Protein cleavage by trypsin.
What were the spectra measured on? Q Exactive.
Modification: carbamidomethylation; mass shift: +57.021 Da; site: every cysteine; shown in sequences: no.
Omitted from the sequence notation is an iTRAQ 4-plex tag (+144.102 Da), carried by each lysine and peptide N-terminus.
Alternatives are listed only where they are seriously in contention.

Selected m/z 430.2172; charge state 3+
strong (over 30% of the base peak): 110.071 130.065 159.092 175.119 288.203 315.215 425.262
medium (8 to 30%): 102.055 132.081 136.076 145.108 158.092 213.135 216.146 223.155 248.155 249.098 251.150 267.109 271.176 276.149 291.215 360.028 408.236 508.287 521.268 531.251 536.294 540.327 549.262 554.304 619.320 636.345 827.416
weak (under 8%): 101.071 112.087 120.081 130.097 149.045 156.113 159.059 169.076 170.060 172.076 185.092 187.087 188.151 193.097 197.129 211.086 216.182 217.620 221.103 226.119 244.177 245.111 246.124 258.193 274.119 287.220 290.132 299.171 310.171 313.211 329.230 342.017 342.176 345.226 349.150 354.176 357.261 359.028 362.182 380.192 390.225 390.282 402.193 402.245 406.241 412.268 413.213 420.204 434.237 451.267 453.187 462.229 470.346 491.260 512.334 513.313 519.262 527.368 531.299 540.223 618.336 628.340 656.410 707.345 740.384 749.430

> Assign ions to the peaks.
175.119 y1 +R; 288.203 y2 +I; 425.262 y3 +H; 213.135 y3^2; 554.304 y4 +E; 740.384 y5 +W; 827.416 y6 +S; 276.149 b1 +M; 462.229 b2 +W; 549.262 b3 +S; 158.092 y1-17; 271.176 y2-17; 408.236 y3-17; 536.294 y4-18; 362.182 y5-17^2; 531.251 b3-18; 248.155 a1; 434.237 a2; 521.268 a3; 223.155 int. HI-28; 246.124 int. WS-28; 249.098 int. EH-18; 251.150 int. HI; 267.109 int. EH; 274.119 int. WS; 380.192 int. EHI; 453.187 int. WEH; 540.223 int. SWEH; 102.055 Imm-E; 110.071 Imm-H; 112.087 Imm-R-17; 159.092 Imm-W; 145.108 intact tag

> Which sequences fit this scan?
MWSWEHIR
Confidence: 0.99

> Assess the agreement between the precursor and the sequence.
That is an error of -0.5 ppm, since the calculated m/z is 430.2174.